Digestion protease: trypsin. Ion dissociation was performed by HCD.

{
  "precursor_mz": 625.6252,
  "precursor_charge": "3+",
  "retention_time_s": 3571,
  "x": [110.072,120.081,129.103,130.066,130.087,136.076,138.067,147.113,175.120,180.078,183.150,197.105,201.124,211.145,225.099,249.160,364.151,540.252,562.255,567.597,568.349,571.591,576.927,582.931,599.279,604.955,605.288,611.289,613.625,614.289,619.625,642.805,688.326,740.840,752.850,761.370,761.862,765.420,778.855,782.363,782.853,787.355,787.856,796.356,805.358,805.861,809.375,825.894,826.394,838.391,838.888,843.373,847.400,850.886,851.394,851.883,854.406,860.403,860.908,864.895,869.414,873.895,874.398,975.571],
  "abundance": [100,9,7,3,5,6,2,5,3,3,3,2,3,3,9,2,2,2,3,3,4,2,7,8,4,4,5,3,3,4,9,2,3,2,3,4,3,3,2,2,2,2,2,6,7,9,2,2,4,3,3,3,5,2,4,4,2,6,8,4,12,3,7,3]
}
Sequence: not identified
Neutral mass: 1873.854 Da